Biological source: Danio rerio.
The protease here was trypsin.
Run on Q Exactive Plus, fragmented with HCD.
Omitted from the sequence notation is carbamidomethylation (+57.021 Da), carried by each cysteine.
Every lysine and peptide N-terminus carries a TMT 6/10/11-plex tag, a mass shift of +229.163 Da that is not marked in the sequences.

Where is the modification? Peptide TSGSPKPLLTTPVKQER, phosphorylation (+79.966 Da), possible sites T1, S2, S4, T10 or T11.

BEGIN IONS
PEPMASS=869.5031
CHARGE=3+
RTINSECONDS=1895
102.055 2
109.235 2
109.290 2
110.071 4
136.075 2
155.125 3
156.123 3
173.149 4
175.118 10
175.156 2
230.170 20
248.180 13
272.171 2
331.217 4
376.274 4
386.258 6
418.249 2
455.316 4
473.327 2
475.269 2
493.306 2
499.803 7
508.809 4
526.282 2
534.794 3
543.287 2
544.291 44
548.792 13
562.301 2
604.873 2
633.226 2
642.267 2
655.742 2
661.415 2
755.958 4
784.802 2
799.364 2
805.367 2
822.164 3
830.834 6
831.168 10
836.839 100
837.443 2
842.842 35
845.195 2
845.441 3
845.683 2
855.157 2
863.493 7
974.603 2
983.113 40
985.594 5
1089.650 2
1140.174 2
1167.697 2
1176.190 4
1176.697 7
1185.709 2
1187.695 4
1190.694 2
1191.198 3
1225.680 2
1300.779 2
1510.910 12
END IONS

b2 at 418.249 and b3 at 475.269 will fit S4 but will not fit S2. There is a fit between b1 at 331.217, b2 at 418.249 and b3 at 475.269 and S4, and none between b1 at 331.217, b2 at 418.249 and b3 at 475.269 and T1. Compatible with b6²⁺ at 548.792, y13²⁺ at 983.113 and y11 at 1510.910: S4. Not compatible: T10. Site: S4. Peptide: TSGS[Phospho]PKPLLTTPVKQER.

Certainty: 99%
Peak identities: 836.839 precursor-H3PO4³⁺; 544.291 b4-H3PO4; 983.113 y13²⁺; 230.170 cleaved tag; 548.792 b6²⁺; 1510.910 y11; 175.118 y1; 499.803 b6-H3PO4²⁺; 863.493 precursor-H2O³⁺; 985.594 y6; 755.958 y11²⁺; 1187.695 y8; 455.316 int. PK; 331.217 b1; 1300.779 y9; 661.415 b9-H3PO4²⁺; 1167.697 b16-H3PO4²⁺; 475.269 b3; 493.306 y6²⁺; 102.055 imm E; 604.873 b8-H3PO4²⁺; 642.267 b4; 418.249 b2; 1089.650 y16-H3PO4²⁺; 974.603 y13-NH3²⁺